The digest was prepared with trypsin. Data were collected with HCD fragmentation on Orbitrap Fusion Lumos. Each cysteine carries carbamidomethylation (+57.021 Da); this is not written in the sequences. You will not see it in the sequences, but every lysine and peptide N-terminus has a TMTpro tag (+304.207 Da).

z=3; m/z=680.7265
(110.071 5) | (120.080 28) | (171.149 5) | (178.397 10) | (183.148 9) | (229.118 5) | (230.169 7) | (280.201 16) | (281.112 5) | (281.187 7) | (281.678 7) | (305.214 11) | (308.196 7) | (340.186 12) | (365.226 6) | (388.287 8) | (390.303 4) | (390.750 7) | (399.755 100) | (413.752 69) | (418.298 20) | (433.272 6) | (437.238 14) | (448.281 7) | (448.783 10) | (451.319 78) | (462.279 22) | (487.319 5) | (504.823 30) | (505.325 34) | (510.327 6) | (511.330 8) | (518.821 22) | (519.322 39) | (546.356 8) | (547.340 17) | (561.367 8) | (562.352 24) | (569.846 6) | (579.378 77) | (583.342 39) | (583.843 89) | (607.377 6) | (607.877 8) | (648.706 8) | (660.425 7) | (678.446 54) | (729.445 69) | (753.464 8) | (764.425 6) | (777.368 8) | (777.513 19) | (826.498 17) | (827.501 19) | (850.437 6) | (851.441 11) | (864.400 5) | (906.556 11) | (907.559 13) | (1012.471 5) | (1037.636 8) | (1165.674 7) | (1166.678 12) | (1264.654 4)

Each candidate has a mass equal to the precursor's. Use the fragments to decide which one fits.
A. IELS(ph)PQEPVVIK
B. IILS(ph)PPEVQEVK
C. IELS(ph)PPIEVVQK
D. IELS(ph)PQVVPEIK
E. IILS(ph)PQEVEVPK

Best fit: C

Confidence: confident
Marked peaks: y2-NH3++ at 281.678, cleaved tag at 305.214, internal PPI at 308.196, internal PIE at 340.186, a1+ at 390.303, b1+ at 418.298, internal PPIE at 437.238, y1+ at 451.319, y6++ at 510.327, b2+ at 547.340, y2-H2O+ at 561.367, y2-NH3+ at 562.352, y2+ at 579.378, y8++ at 607.377, y8++ isotope at 607.877, b3+ at 660.425, y3+ at 678.446, b4-H3PO4+ at 729.445, y4+ at 777.513, b5-H3PO4+ at 826.498, y5+ at 906.556, b8-H3PO4+ at 1165.674